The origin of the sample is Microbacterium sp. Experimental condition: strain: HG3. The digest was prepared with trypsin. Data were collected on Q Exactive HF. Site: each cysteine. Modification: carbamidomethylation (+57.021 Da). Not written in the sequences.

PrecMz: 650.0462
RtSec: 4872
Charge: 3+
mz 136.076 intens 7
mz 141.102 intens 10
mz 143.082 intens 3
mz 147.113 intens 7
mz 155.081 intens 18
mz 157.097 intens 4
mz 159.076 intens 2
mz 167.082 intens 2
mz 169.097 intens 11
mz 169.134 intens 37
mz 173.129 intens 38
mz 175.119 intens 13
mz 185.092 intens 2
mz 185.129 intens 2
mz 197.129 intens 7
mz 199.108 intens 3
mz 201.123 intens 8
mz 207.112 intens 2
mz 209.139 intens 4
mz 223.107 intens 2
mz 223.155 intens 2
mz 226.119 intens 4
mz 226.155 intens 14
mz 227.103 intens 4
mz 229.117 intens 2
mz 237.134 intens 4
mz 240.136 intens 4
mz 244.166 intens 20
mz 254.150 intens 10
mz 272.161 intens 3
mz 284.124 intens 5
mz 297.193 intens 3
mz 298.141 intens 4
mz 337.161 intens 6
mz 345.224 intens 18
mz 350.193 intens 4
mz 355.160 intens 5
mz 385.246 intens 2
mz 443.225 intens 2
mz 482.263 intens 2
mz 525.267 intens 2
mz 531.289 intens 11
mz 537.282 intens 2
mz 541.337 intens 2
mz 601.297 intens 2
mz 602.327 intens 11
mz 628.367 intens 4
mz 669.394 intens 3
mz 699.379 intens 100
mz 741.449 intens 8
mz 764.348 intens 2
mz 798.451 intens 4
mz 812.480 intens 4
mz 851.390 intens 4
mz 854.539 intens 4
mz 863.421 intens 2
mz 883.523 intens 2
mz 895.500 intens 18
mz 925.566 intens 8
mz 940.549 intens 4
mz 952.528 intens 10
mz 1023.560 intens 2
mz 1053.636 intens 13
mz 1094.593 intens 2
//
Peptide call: GTLLKDIIAAGPVPAADAVR 0.99
Elemental formula: C87H150N24O26
Calculated mass: 1947.1153 Da
Error: +0.7 ppm
Residues the ladder does not order: G1-T2, K5-D6, A16-D17, A18-V19
Peak identities: 141.102 int. PA-CO; 143.082 int. AA; 155.081 int. GP; 159.076 b2; 169.097 int. PA; 169.134 int. PV-CO; 175.119 y1; 185.129 int. IA; 197.129 int. PV; 201.123 int. DI-CO; 226.119 int. AGP; 229.117 int. DI; 240.136 int. PAA; 244.166 a3; 254.150 b3-H2O; 272.161 b3; 345.224 y3; 350.193 y7++; 355.160 int. PAAD; 385.246 b4; 443.225 y4-NH3; 525.267 int. PAADAV; 531.289 y5; 602.327 y6; 628.367 b6; 699.379 y7; 741.449 b7; 798.451 y8; 854.539 b8; 895.500 y9; 925.566 b9; 952.528 y10; 1023.560 y11; 1053.636 b11; 1094.593 y12